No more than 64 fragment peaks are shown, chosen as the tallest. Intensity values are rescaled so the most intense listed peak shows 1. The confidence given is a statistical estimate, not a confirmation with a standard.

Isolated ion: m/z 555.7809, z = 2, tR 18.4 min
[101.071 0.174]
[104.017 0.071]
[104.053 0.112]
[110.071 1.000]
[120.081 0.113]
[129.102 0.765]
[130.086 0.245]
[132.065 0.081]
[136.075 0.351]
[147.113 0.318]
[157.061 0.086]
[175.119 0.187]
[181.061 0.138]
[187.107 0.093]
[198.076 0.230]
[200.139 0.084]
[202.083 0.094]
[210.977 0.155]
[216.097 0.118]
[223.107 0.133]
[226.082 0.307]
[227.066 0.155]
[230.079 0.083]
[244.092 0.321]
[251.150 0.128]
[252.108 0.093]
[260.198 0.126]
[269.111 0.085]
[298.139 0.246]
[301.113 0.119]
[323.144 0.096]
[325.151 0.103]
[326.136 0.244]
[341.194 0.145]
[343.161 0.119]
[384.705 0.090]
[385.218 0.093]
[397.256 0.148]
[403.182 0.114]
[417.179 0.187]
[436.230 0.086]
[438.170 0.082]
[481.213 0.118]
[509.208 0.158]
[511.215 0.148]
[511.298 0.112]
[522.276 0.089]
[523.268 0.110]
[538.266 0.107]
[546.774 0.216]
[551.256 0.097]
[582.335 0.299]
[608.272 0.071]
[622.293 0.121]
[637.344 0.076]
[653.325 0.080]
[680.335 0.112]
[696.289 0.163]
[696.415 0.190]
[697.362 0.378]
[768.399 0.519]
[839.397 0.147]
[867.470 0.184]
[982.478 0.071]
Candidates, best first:
1) QDVADANHLK, probability 99%
Elemental formula: C46H75N15O17
Error: +0.6 ppm
Share of listed intensity explained: 63%
Backbone bonds with an ion: 8 of 9
Residues the ladder does not order: Q1-D2
Matched peaks: a1 (101.071), H immonium (110.071), y1-H2O (129.102), y1-NH3 (130.086), y1 (147.113), a2 (216.097), b2-H2O (226.082), b2-NH3 (227.066), b2 (244.092), internal HL (251.150), internal NH (252.108), y2 (260.198), internal DAN (301.113), internal ANH (323.144), b3-H2O (325.151), b3-NH3 (326.136), b3 (343.161), y7²⁺ (384.705), y3 (397.256), b8-H2O²⁺ (417.179), internal ANHL (436.230), internal DANH (438.170), b5-H2O (511.215), y4 (511.298), parent-H2O²⁺ (546.774), y5 (582.335), y6-NH3 (680.335), b7-H2O (696.289), y6 (697.362), y7 (768.399), y8 (867.470)

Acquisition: Proteins were subjected to digestion with trypsin. Mass spectrometer: Q Exactive HF.